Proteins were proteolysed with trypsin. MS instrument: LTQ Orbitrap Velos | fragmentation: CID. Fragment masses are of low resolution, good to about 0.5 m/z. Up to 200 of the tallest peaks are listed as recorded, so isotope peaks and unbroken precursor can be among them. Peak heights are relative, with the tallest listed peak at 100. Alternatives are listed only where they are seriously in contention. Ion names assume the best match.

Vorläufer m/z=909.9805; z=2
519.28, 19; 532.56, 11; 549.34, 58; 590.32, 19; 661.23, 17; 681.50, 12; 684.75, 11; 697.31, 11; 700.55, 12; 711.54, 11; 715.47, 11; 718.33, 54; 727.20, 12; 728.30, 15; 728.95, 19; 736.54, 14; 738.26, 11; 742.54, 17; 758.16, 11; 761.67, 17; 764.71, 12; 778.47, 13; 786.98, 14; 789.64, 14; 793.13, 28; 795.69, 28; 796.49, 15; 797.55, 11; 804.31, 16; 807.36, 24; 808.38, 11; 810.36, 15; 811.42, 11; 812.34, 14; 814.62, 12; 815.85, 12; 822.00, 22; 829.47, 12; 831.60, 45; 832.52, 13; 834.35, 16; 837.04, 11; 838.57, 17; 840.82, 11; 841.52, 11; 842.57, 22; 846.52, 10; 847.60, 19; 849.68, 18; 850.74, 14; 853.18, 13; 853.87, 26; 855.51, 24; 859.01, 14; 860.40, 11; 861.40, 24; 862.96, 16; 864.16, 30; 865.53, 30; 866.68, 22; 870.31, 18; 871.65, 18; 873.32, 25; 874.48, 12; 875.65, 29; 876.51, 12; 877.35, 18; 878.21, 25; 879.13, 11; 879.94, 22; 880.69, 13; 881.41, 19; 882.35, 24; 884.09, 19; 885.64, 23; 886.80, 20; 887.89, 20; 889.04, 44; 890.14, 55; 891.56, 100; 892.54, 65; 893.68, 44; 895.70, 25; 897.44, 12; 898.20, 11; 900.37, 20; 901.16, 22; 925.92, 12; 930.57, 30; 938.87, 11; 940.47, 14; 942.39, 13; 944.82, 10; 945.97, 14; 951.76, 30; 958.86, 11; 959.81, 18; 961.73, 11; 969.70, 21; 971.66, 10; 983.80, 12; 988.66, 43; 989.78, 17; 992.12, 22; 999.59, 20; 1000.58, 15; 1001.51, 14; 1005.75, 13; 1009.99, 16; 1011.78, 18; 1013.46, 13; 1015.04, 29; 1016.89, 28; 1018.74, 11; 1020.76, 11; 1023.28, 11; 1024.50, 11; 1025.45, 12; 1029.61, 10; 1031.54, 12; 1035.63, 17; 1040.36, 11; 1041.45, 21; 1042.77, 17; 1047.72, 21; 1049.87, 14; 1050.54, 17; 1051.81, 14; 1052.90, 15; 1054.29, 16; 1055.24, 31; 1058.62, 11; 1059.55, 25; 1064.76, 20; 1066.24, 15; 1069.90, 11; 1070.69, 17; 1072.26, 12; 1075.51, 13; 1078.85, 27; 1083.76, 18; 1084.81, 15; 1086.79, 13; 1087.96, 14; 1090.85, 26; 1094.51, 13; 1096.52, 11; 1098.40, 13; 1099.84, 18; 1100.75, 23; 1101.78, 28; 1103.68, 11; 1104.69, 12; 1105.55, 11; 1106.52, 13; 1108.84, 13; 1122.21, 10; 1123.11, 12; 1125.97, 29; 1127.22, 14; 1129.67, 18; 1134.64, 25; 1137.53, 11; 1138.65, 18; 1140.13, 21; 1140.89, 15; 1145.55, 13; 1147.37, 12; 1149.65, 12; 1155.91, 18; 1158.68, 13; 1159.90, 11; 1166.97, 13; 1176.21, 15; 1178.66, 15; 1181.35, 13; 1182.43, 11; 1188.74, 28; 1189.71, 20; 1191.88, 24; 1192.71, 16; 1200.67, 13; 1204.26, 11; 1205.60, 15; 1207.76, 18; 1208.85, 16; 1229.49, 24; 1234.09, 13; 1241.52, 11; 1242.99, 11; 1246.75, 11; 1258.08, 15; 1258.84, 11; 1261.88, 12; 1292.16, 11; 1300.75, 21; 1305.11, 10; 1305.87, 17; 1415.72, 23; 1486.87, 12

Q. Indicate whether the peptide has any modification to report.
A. Nope.

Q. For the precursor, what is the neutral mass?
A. (m/z − 1.00728) × 2 = 1817.946 Da.

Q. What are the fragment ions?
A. 519.28 is y5; 590.32 is y6; 718.33 is y7; 742.54 is b7-H2O; 831.60 is y8; 832.52 is y8+i; 901.16 is precursor-H2O(2+); 930.57 is y9; 988.66 is b9; 989.78 is b9+i; 1059.55 is y10; 1101.78 is b10; 1158.68 is y11; 1300.75 is b12; 1305.87 is y12; 1486.87 is b14

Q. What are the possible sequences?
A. SVIDVFVEVLQADAGTR (99%)

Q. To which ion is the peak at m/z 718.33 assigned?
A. The ion y7 gives the peak at m/z 718.33; it corresponds to the last 7 residues (QADAGTR), charge 1+.

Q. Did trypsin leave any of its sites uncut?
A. The peptide contains none.